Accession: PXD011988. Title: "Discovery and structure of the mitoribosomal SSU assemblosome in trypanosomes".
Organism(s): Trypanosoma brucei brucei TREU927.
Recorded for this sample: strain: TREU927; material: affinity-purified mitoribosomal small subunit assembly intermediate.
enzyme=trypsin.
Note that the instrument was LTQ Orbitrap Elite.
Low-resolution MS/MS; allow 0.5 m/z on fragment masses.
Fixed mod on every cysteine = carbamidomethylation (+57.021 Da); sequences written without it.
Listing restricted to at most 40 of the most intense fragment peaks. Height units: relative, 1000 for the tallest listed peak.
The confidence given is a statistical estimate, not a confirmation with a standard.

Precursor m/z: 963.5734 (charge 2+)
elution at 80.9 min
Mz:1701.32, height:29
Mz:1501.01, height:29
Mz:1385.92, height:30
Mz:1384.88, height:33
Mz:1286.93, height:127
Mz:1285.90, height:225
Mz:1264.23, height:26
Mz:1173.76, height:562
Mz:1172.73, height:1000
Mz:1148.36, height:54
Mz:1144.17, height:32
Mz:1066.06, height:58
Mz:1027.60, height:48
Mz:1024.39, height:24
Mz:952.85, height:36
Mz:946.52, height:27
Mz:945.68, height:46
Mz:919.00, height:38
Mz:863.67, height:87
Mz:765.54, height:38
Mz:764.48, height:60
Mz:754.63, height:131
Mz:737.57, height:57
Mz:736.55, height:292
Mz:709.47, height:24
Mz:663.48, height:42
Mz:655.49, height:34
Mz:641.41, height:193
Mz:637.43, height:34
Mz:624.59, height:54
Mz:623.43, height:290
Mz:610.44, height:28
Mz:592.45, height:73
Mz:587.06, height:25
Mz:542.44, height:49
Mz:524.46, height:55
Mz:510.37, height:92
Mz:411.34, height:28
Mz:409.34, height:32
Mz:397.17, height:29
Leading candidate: LITVDVLPIVVTACATLK (high)
Molecular formula: C88H156N20O25S; Theoretical neutral mass: 1925.1271 Da; Precursor mass error: +2.7 ppm; Explained intensity: 83%; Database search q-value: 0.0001; From protein: RNA-editing substrate-binding complex 6 protein domain-containing protein (Tb05.26K5.120, Q57ZX7); Organism: Trypanosoma brucei; Neutral mass: 1925.132 Da
Annotated peaks:
  592.45 y5
  663.48 y6
  764.48 y7
  863.67 y8
  1172.73 y11
  587.06 y11^2
  1285.90 y12
  1384.88 y13
  542.44 b5
  641.41 b6
  754.63 b7
  945.68 y9-NH3
  409.34 b4-H2O
  524.46 b5-H2O
  623.43 b6-H2O
  736.55 b7-H2O
  624.59 b6-H2O iso1
  765.54 y7 iso1
  946.52 y9-NH3 iso1
  1173.76 y11 iso1
  1286.93 y12 iso1
  1385.92 y13 iso1